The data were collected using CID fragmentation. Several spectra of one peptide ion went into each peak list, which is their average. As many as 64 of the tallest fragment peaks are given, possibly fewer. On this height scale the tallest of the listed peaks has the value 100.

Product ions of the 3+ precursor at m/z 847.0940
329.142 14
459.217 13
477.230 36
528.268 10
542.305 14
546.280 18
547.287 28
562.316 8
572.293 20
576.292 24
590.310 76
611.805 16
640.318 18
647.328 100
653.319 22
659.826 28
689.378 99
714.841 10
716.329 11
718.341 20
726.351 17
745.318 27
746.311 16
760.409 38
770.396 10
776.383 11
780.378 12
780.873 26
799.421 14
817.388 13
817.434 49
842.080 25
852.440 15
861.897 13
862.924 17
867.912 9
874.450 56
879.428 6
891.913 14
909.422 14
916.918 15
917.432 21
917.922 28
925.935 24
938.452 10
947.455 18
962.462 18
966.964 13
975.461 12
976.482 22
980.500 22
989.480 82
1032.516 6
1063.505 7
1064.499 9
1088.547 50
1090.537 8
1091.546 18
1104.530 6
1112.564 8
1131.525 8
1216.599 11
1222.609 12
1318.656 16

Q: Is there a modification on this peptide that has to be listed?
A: No.

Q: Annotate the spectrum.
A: 546.280 y4, 647.328 y5 +T, 760.409 y6 +I, 874.450 y7 +N, 989.480 y8 +D, 1088.547 y9 +V, 1216.599 y10 +Q, 780.378 y13++ +NQT, 861.897 y14++ +Y, 925.935 y15++ +Q, 975.461 y16++ +V, 477.230 b4, 590.310 b5 +L, 689.378 b6 +V, 817.434 b7 +Q, 980.500 b8 +Y, 1222.609 b10 +NQ, 528.268 y4-H2O, 714.841 y12-NH3++, 916.918 y15-H2O++, 917.432 y15-NH3++, 966.964 y16-NH3++, 1131.525 y19-NH3++, 459.217 b4-H2O, 572.293 b5-H2O, 799.421 b7-H2O, 562.316 a5, 329.142 internal-VDN, 917.922 y15-NH3++ isotope

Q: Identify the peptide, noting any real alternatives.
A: LFSELVQYNQTQVDNITELER [99%]

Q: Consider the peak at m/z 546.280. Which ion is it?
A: m/z 546.280 is labelled y4, which refers to the last 4 residues (ELER), charge 1+.

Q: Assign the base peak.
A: It is y5 at m/z 647.328: the last 5 residues (TELER), charge 1+.